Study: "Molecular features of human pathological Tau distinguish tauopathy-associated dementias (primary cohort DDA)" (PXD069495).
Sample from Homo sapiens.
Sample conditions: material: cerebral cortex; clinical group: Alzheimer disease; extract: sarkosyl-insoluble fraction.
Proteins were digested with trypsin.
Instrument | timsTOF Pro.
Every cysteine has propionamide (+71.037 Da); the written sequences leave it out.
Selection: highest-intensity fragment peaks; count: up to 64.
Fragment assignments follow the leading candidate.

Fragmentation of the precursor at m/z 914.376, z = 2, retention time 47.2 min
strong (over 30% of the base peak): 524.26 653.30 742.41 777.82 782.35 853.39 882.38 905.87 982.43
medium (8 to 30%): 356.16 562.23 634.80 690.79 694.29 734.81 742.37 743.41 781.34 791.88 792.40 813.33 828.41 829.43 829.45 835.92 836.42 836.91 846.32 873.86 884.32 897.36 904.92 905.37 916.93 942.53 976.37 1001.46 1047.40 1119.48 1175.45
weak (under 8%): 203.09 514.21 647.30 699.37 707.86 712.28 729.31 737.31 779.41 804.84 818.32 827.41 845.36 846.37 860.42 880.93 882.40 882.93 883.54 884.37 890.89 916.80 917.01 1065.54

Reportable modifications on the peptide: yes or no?
Yes (oxidation on M7).

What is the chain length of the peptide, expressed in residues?
15 amino acid residues.

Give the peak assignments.
524.26 is y3 +WYR | 653.30 is y4 +E | 782.35 is y5 +E | 853.39 is y6 +A | 982.43 is y7 +E | 1119.48 is y8 +H | 690.79 is y10 2+ +NM(+15.99) | 777.82 is y12 2+ +SS | 813.33 is y13 2+ +A | 562.23 is b6 | 846.32 is b8 +M(+15.99)H | 1175.45 is b11 +EAE | 781.34 is y13-CH4SO 2+ | 818.32 is b14-H2O 2+ | 882.38 is precursor-CH4SO 2+ | 905.37 is precursor-H2O 2+ | 905.87 is precursor-NH3 2+

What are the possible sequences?
AMASSNM(+15.99)HEAEEWYR
How sure: 99%
Also possible: none found

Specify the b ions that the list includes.
b6, b8 and b11.

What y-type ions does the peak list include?
y3, y4, y5, y6, y7, y8, y10, y12 and y13.

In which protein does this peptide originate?
Glial fibrillary acidic protein (GFAP, P14136), residues 244 to 258.